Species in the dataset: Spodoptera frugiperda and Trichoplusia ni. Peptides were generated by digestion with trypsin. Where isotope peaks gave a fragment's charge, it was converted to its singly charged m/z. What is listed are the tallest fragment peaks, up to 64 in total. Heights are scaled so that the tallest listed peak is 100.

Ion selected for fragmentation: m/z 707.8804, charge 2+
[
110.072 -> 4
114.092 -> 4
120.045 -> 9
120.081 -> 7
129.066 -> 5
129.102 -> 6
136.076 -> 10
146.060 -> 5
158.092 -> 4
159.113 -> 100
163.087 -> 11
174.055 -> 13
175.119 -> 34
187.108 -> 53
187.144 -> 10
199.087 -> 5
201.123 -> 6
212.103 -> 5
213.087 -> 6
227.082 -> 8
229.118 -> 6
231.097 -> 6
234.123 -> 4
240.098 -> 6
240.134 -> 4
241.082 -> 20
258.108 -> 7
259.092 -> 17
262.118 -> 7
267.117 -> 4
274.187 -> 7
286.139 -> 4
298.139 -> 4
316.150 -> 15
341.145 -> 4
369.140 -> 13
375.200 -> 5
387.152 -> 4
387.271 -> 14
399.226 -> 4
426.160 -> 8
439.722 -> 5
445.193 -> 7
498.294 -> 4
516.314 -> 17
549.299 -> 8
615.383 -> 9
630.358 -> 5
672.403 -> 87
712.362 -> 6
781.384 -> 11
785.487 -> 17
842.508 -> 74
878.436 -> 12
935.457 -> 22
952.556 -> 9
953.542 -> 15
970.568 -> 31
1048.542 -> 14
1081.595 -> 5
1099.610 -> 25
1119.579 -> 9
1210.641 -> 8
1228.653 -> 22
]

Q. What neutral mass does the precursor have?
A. With 1.00728 as the proton mass, (m/z − 1.00728) × 2 = 1413.746 Da.

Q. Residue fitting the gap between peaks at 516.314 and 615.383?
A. The gap is 99.069, which matches valine (V), residue mass 99.068.

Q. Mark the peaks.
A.
159.113 a2+
672.403 y6+
842.508 y8+
187.108 b2+
175.119 y1+
970.568 y9+
1099.610 y10+
1228.653 y11+
241.082 int EE-H2O
785.487 y7+
259.092 int EE
516.314 y4+
316.150 b3+
953.542 y9-NH3+
387.271 y3+
369.140 int EEQ-H2O
952.556 y9-H2O+
615.383 y5+
1210.641 y11-H2O+
445.193 b4+
274.187 y2+
258.108 int EQ
231.097 int EE-CO
201.123 int VE-CO
240.098 int EQ-H2O
229.118 int VE
1081.595 y10-H2O+
387.152 int EEQ
286.139 int GVE
298.139 b3-H2O+
399.226 int IGVE
158.092 y1-NH3+

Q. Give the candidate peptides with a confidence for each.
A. SVEEQGIGVELVR
Confidence in the match: 99%
Lower-ranked matches: none found